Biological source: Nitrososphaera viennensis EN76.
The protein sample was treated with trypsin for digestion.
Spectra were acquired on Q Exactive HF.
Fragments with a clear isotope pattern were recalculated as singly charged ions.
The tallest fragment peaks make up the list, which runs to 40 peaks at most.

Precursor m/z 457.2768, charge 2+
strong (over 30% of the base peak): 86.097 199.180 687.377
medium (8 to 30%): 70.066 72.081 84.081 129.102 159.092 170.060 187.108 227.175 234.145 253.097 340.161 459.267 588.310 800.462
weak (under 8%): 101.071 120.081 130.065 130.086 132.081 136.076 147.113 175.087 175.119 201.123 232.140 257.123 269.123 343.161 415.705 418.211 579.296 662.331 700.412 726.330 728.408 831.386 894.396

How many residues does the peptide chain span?
Residues: 8.

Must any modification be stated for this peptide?
No modification to report.

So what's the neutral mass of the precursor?
912.539 Da, from (m/z − 1.00728) × 2.

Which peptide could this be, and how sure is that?
IIVENLGR
Posterior probability: 99%
Not ruled out: -

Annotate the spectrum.
- V immonium, 72.081
- L/I immonium, 86.097
- y1+, 175.119
- a2+, 199.180
- b2+, 227.175
- y2+, 232.140
- VEN internal, 343.161
- y4+, 459.267
- y5+, 588.310
- y6+, 687.377
- y7+, 800.462

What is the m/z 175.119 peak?
Peak m/z 175.119 -> y1+: the last residue (R), charge 1+.

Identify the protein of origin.
Uncharacterized protein (NVIE_028900, A0A060HUR1), residues 164 to 171.